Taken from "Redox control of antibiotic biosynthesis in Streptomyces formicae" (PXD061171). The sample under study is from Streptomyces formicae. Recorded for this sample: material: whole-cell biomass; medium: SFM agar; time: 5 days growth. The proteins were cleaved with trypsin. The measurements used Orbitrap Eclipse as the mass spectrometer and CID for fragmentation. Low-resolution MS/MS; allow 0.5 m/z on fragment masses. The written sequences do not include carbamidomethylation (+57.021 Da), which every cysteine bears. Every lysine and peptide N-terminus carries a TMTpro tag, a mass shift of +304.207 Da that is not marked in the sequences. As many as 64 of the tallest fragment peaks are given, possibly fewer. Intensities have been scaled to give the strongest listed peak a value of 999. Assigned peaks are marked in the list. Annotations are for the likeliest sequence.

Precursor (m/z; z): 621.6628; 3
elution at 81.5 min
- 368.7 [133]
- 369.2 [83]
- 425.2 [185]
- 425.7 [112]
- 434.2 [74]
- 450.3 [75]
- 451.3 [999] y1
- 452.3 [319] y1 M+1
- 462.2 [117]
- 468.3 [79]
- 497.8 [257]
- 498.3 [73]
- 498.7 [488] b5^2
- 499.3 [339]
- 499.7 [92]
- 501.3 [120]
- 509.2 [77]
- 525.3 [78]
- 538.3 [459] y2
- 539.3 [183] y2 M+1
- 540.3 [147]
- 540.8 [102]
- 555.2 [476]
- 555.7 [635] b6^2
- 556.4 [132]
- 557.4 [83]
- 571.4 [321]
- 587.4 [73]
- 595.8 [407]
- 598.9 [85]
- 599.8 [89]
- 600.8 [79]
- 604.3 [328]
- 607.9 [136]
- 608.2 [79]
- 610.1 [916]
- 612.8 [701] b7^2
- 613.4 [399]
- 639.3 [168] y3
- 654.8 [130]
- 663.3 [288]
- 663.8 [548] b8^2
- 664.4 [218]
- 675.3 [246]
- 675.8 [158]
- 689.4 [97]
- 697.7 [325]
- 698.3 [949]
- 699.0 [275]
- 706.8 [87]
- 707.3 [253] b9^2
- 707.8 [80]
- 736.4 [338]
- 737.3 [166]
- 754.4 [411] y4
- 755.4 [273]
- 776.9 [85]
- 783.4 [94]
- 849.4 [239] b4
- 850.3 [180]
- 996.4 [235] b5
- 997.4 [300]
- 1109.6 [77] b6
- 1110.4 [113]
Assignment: DWDQFIDTSK [confident]
Modifications: only the fixed ones; Chemical formula: C72[13C]14H129N15[15N]4O26; Protein match: N-Acetyl-D-glucosamine ABC transport system, sugar-binding protein (KY5_5558c, A0A291QGC8); Position in protein: 128-137; Measured neutral mass: 1861.967 Da